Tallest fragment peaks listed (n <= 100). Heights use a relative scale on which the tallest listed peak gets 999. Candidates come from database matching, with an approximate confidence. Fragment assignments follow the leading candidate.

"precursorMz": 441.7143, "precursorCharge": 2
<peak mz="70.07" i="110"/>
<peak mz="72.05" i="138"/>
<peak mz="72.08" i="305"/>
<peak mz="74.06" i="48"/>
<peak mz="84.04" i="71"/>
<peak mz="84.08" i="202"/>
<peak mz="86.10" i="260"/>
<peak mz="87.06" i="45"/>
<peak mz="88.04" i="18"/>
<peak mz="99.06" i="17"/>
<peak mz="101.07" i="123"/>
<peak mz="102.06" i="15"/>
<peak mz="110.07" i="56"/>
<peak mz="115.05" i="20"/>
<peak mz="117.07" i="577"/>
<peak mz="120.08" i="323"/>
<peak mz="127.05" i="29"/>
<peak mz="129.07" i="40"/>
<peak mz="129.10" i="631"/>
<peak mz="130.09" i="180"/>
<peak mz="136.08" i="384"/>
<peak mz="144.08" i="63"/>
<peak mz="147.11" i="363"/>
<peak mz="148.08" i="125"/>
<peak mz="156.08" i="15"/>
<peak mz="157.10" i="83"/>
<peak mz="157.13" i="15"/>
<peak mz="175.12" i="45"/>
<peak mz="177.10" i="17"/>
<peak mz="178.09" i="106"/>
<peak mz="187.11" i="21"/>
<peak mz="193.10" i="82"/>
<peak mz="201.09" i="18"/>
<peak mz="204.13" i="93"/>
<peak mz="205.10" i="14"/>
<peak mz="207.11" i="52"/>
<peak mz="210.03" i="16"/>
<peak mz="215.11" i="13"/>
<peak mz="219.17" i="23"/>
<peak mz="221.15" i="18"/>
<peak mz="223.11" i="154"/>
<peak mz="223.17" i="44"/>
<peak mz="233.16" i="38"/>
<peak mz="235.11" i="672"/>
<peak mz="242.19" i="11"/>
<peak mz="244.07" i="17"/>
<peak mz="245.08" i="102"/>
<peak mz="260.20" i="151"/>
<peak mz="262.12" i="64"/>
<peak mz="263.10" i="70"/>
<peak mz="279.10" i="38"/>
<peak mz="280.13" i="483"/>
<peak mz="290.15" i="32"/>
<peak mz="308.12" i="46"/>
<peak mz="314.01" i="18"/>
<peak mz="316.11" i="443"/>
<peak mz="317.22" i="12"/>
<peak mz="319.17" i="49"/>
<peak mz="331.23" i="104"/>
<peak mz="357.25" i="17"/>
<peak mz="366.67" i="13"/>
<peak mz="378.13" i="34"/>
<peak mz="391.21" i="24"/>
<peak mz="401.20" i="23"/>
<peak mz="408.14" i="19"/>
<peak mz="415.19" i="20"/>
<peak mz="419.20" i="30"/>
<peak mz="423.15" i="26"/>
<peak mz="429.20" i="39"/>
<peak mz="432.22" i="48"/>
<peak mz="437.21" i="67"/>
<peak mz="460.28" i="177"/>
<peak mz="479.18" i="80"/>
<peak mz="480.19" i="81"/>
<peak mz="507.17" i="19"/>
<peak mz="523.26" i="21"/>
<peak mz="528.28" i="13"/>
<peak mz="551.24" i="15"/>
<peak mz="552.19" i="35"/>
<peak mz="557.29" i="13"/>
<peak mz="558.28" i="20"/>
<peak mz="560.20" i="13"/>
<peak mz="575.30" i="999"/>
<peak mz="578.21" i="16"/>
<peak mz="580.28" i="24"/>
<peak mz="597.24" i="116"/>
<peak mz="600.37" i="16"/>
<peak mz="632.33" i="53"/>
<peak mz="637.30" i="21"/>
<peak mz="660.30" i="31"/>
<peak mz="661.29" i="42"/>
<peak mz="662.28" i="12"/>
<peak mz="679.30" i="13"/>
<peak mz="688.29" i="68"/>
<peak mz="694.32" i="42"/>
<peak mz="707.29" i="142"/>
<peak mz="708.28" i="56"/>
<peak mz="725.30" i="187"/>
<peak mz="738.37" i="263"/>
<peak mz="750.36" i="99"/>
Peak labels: E-H2O immonium at 84.04; K-NH3 immonium at 84.08; L/I immonium at 86.10; D immonium at 88.04; E immonium at 102.06; a_1 at 117.07; y_1-H2O at 129.10; y_1-NH3 at 130.09; Y immonium at 136.08; y_1 at 147.11; y_2-H2O at 242.19; y_2 at 260.20; a_2 at 280.13; b_2 at 308.12; internal DEA at 316.11; y_3 at 331.23; internal YDE at 408.14; b_3 at 423.15; internal DEAI at 429.20; y_4 at 460.28; internal YDEA at 479.18; b_4 at 552.19; y_5-H2O at 557.29; y_5-NH3 at 558.28; y_5 at 575.30; y_6 at 738.37
First choice: [Carbamidomethyl]-SYDEAIK
Confidence: more likely than not
Neutral mass: 881.414 Da

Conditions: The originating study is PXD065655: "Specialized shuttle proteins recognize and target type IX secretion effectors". The sample was sourced from Flavobacterium johnsoniae. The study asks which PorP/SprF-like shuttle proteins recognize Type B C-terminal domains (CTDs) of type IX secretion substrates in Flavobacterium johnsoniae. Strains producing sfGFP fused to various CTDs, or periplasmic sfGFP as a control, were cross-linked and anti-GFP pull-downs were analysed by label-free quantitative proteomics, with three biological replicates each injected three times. The digestion used trypsin. Spectra from Q Exactive Plus. These are deconvoluted peaks, so an ion of higher charge, the precursor included, can appear at its 1+ m/z.